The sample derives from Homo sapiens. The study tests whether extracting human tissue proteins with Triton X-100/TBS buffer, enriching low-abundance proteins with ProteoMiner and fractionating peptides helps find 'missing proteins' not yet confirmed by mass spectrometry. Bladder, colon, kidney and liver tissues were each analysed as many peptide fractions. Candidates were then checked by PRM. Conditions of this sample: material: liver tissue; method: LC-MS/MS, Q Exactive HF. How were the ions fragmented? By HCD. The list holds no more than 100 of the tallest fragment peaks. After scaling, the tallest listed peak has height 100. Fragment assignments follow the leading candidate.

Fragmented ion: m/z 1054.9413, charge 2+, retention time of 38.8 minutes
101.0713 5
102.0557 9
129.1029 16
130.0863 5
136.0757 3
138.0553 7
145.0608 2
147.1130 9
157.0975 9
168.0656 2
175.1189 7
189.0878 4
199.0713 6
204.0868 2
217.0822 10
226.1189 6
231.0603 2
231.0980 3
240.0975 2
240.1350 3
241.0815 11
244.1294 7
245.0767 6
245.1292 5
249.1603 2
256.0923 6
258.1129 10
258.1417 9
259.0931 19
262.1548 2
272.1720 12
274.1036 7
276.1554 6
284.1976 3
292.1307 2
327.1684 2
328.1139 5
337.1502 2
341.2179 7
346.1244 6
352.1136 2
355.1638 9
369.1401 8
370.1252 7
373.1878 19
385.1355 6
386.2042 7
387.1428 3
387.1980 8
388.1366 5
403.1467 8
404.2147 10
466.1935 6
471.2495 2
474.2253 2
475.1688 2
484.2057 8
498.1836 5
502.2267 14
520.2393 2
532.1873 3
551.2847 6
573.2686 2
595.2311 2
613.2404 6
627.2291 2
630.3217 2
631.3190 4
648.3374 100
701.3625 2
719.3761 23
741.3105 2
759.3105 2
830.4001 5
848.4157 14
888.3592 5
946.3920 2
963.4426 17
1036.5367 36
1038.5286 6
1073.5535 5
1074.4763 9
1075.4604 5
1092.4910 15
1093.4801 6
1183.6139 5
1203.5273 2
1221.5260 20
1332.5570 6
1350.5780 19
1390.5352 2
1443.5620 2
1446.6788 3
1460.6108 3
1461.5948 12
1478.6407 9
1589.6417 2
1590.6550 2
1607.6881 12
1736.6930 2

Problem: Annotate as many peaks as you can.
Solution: y1 +K (147.1130), y2 +E (276.1554), y3 +Q (404.2147), y4 +F (551.2847), y5 +P (648.3374), y6 +A (719.3761), y7 +E (848.4157), y8 +D (963.4426), y9 +E (1092.4910), y10 +E (1221.5260), y11 +E (1350.5780), y12 +Q (1478.6407), y13 +E (1607.6881), y14 +E (1736.6930), b2 +VG (157.0975), b3 +S (244.1294), b7 (759.3105), b8 +E (888.3592), b12 (1390.5352), y1-17 (130.0863), y2-18 (258.1417), y3-18 (386.2042), y5-18 (630.3217), y5-17 (631.3190), y6-18 (701.3625), y7-18 (830.4001), y9-18 (1074.4763), y9-17 (1075.4604), y10-18 (1203.5273), y11-18 (1332.5570), y12-18 (1460.6108), y12-17 (1461.5948), y13-18 (1589.6417), y13-17 (1590.6550), b3-18 (226.1189), b4-18 (355.1638), b5-18 (484.2057), b6-18 (613.2404), b7-18 (741.3105), b13-18 (1443.5620), a2 (129.1029), internal GS (145.0608), internal SE-28 (189.0878), internal SE-18 (199.0713), internal SE (217.0822), internal EE-28 (231.0980), internal EE-18 (241.0815), internal ED (245.0767), internal PF (245.1292), internal GSE-18 (256.0923), internal EE (259.0931), internal GSE (274.1036), internal SEE-18 (328.1139), internal SEE (346.1244), internal EEE-18 (370.1252), internal PFQ (373.1878), internal EEE (388.1366), internal GSEE (403.1467), internal SEEE (475.1688), internal PFQE (502.2267), immonium Q (101.0713), immonium E (102.0557)

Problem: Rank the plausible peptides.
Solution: VGSEEEQEEEDEAPFQEK [firm, 99%]